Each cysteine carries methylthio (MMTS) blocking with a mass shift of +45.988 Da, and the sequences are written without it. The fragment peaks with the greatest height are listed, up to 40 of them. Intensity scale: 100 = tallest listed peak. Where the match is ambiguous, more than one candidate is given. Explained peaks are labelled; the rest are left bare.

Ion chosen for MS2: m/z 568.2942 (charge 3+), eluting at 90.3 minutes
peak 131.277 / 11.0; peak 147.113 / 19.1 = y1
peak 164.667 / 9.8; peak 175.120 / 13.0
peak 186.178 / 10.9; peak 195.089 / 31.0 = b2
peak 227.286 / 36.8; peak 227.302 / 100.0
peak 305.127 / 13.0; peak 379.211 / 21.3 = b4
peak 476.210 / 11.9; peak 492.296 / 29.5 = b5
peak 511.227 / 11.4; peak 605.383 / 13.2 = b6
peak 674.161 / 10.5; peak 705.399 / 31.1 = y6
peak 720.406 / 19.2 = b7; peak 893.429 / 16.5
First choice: GHLALLDMM[Oxidation]NMSLIK
Chance of being right: 55%
Lower-ranked matches: GHLALLDM[Oxidation]MNMSLIK (40%)

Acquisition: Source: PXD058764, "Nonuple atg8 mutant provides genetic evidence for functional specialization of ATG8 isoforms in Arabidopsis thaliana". Organism of origin: Arabidopsis thaliana. The sample: strain: Col-0; material: seedlings, 7-day-old; extract: streptavidin pull-down of biotinylated proteins, on-bead trypsin digest. Enzyme: trypsin. Acquisition: HCD on Orbitrap Exploris 480.